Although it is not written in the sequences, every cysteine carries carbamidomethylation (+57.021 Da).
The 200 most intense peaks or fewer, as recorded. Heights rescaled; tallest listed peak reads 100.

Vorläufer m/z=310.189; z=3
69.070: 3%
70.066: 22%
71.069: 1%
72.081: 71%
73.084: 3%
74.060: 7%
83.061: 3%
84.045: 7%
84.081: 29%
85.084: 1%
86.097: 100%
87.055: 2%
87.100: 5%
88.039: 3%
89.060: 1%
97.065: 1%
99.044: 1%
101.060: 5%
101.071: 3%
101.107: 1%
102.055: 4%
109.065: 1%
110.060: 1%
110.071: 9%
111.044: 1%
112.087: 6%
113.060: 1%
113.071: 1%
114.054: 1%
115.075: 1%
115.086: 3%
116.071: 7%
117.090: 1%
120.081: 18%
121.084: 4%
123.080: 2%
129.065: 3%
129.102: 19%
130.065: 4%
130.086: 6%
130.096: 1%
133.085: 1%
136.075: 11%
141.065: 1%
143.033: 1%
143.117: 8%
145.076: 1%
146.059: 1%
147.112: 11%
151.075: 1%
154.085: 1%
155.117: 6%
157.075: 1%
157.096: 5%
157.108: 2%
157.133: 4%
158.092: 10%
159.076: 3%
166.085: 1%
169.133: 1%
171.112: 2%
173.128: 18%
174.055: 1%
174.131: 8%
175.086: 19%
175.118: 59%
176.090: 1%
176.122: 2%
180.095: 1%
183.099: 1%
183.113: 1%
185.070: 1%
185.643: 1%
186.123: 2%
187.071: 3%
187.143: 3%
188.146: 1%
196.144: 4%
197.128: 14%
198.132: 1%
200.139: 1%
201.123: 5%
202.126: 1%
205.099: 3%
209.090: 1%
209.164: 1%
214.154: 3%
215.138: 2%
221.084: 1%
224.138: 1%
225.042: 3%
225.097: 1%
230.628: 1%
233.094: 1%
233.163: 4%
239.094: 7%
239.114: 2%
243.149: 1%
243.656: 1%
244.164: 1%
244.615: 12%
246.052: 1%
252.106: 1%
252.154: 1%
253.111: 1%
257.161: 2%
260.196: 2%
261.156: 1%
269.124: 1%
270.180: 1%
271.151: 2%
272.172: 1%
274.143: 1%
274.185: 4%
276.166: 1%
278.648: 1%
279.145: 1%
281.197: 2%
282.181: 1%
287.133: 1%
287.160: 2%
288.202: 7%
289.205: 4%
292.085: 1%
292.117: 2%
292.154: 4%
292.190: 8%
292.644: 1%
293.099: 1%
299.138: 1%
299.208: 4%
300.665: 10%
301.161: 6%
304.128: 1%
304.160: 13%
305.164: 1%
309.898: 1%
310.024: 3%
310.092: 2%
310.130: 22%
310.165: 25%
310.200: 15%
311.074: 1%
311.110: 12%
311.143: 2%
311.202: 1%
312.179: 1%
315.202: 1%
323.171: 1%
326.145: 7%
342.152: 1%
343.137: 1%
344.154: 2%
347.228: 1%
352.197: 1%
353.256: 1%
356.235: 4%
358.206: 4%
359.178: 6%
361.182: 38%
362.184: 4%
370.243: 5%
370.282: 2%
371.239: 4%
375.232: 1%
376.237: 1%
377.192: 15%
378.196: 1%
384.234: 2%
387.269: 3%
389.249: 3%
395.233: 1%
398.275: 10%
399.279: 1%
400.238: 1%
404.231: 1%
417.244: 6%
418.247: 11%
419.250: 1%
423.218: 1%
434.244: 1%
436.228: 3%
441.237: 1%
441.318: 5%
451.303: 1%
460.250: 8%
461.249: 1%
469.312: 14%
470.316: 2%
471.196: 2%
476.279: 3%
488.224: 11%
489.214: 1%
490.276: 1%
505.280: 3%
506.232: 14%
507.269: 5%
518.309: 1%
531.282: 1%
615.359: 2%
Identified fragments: 175.118 [y1 +R], 304.160 [y2 +E], 361.182 [y3 +G], 460.250 [y4 +V], 230.628 [y4(2+)], 531.282 [y5 +A], 186.123 [b2 +KG], 299.208 [b3 +L], 398.275 [b4 +V], 469.312 [b5 +A], 157.108 [y1-H2O], 158.092 [y1-NH3], 287.133 [y2-NH3], 344.154 [y3-NH3], 281.197 [b3-H2O], 282.181 [b3-NH3], 451.303 [b5-H2O], 101.107 [a1], 370.282 [a4], 441.318 [a5], 129.102 [VG-CO internal], 143.117 [GL-CO internal], 157.096 [VG internal], 159.076 [GE-CO internal], 171.112 [GL internal], 187.071 [GE internal], 270.180 [GLV internal], 72.081 [immonium V], 84.045 [immonium E-H2O], 84.081 [immonium K-NH3], 86.097 [immonium L/I], 102.055 [immonium E], 112.087 [immonium R-NH3], 73.084 [immonium V isotope], 85.084 [immonium K-NH3 isotope], 87.100 [immonium L/I isotope], 176.122 [y1 isotope], 305.164 [y2 isotope], 362.184 [y3 isotope], 399.279 [b4 isotope], 461.249 [y4 isotope], 470.316 [b5 isotope]
Top hit: KGLVAVGER, 0.99
Elemental formula: C40H73N13O12
Calculated monoisotopic mass: 927.5502 Da
Explained intensity: 45%
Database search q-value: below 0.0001
Taxon: Mus musculus

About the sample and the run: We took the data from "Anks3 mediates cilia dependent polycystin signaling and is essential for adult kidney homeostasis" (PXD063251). Taxonomy: Mus musculus. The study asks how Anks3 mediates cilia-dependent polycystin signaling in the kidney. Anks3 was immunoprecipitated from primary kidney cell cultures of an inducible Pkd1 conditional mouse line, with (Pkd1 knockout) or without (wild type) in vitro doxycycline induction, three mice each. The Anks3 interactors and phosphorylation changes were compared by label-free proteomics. Experimental condition: strain: Pkd1 flox/flox; Pax8rtTA; TetOCre; material: primary kidney cell culture; extract: anti-Anks3 immunoprecipitate, 75 kDa gel band. Proteolysis was carried out with trypsin. Recorded on Q Exactive Plus.